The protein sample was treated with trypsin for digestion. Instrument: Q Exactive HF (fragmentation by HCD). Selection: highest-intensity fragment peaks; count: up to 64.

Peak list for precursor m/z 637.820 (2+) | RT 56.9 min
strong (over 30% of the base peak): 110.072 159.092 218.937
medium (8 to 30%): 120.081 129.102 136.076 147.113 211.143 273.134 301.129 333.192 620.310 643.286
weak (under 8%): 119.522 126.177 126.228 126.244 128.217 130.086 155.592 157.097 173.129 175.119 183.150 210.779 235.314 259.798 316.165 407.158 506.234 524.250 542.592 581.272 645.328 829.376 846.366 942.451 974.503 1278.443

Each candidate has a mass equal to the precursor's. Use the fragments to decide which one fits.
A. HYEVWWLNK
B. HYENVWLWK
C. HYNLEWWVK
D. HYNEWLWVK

B, namely HYENVWLWK.

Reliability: 99%
Explained peaks: 147.113 y1 +K; 333.192 y2 +W; 974.503 y7; 301.129 b2 +HY; 643.286 b5 +ENV; 829.376 b6 +W; 942.451 b7 +L; 129.102 y1-H2O; 130.086 y1-NH3; 316.165 y2-NH3; 273.134 a2; 407.158 internal YEN; 110.072 imm H; 136.076 imm Y; 159.092 imm W